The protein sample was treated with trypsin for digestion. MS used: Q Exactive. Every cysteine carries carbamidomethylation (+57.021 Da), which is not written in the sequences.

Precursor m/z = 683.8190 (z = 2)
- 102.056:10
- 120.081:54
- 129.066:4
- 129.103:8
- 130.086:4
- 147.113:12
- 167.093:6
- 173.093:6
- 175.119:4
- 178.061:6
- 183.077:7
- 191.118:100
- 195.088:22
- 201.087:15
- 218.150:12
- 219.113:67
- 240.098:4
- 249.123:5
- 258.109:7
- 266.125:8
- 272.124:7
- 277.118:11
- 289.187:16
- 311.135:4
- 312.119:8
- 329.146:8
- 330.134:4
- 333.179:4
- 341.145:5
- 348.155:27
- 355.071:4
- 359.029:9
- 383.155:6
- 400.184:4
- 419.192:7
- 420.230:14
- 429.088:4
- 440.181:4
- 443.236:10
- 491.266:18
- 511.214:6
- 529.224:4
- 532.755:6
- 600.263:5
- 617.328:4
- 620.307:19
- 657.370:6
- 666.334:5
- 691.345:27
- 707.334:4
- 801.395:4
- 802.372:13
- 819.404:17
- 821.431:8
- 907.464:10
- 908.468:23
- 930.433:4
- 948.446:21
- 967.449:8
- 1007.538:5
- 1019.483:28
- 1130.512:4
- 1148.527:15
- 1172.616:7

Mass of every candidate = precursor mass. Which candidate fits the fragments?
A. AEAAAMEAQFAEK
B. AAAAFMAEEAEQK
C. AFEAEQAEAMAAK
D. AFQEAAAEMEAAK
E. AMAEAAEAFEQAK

Best fit: C
The matched b and y ions number 3 for A, 1 for B, 14 for C, 5 for D and 2 for E.

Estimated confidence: 0.99
Identified fragments: 102.06 -> imm(E) | 120.08 -> imm(F) | 129.10 -> y1-H2O | 130.09 -> y1-NH3 | 147.11 -> y1 | 173.09 -> int EA-CO | 183.08 -> int EA-H2O | 191.12 -> a2 | 201.09 -> int EA | 218.15 -> y2 | 219.11 -> b2 | 249.12 -> int FE-CO | 272.12 -> int AEA | 277.12 -> int FE | 289.19 -> y3 | 311.14 -> int AEQ-H2O | 329.15 -> int AEQ | 348.16 -> b3 | 400.18 -> int AEQA | 419.19 -> b4 | 420.23 -> y4 | 491.27 -> y5 | 620.31 -> y6 | 691.35 -> y7 | 801.40 -> y8-H2O | 802.37 -> y8-NH3 | 819.40 -> y8 | 930.43 -> y9-H2O | 948.45 -> y9 | 1019.48 -> y10 | 1130.51 -> y11-H2O | 1148.53 -> y11
Likely also present: AGETVSYTLPNGR (2+, m/z 682.84): 129.07 -> b2 | 175.12 -> y1 | 258.11 -> b3 | 443.24 -> y4 | 657.37 -> y6 | 907.46 -> y8